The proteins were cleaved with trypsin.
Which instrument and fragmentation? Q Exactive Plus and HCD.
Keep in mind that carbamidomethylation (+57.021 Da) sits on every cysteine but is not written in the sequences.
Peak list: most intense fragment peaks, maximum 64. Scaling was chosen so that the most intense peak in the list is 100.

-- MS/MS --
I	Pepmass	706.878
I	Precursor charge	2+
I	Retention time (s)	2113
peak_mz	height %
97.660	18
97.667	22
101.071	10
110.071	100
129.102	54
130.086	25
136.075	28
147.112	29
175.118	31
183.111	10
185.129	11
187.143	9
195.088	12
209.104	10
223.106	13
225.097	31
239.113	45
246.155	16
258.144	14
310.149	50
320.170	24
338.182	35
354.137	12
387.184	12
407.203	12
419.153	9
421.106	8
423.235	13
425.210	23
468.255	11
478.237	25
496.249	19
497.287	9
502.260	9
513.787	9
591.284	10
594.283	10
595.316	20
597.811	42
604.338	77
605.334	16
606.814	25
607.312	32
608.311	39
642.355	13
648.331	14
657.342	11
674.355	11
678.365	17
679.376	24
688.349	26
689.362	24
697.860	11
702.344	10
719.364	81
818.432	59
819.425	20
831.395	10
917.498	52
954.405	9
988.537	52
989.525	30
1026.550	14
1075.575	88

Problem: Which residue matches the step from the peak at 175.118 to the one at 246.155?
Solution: The interval measures 71.037 and matches alanine (A), residue mass 71.037.

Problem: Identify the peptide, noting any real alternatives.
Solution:
- VTHSAVVN[+0.9840]ATSVAR (near certain)

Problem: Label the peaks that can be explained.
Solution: immonium H at 110.07, y1 at 175.12, b2-H2O at 183.11, internal HS at 225.10, internal TH at 239.11, y2 at 246.16, internal SAV at 258.14, b3-H2O at 320.17, b3 at 338.18, internal VN[+0.9840]AT at 387.18, b4-H2O at 407.20, b4 at 425.21, a5 at 468.26, b5-H2O at 478.24, b5 at 496.25, b6 at 595.32, y12-H2O 2+ at 597.81, y6 at 604.34, y12 2+ at 606.81, y12 2+ 13C at 607.31, y13-H2O 2+ at 648.33, y13 2+ at 657.34, y7-NH3 at 702.34, y7 at 719.36, y8 at 818.43, y9 at 917.50, y10 at 988.54, y11 at 1075.58

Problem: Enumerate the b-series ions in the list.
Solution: b3, b4, b5 and b6.